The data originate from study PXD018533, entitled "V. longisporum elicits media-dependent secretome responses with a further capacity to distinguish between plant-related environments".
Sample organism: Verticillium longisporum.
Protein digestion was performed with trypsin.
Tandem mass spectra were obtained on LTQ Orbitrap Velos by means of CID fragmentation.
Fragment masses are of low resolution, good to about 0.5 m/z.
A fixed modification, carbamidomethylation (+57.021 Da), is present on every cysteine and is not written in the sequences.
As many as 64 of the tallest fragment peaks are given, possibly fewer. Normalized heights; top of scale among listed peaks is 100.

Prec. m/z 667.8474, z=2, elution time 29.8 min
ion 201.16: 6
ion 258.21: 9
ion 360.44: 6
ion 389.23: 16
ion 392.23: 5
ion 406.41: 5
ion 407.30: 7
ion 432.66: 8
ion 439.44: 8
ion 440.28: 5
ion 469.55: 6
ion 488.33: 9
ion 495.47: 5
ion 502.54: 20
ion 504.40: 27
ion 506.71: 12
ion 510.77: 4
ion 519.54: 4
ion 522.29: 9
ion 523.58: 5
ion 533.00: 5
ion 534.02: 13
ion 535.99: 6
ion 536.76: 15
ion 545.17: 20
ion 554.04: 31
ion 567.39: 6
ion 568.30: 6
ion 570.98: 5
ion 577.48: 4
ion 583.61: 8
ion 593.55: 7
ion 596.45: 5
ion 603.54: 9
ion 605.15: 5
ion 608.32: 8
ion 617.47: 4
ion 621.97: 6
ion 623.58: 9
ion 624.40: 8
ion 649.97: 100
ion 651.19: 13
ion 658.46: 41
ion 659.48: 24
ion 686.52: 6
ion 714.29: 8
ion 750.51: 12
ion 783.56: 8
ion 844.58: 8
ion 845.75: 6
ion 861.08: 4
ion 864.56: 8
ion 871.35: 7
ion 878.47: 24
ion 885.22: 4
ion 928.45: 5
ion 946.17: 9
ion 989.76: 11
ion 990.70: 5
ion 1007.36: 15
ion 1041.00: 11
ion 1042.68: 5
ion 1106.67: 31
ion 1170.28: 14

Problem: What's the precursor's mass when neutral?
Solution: Take the m/z, subtract 1.00728, multiply what remains by 2, and you get 1333.680 Da.

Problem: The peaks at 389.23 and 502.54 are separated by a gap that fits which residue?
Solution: It works out to 113.31, which fits leucine or isoleucine (L/I) (residue mass 113.08).

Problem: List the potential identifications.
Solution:
#1 EVVEQM[Oxidation]TLLEK (prob. 99%)

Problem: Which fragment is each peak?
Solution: y3 = 389.23, y4 = 502.54, y6 = 750.51, y7 = 878.47, y8 = 1007.36, y8 2+ = 504.40, y9 = 1106.67, y9 2+ = 554.04, y2-H2O = 258.21, b5-H2O = 567.39, b6-H2O = 714.29, b8-H2O = 928.45, b9-NH3 = 1042.68, a2 = 201.16, y5 or y10 2+ = 603.54, prec-H2O 2+ = 658.46

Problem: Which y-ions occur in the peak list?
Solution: y3, y4, y6, y7, y8 and y9.

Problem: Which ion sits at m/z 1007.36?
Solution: The ion y8 gives the peak at m/z 1007.36; it corresponds to the last 8 residues (EQMTLLEK), charge 1+.

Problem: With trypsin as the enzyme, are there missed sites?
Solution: There are none.

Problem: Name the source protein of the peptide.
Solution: beta-glucosidase (BN1723_012456, A0A0G4LJ67), residues 61 to 71; number of other genes with the same peptide: 6.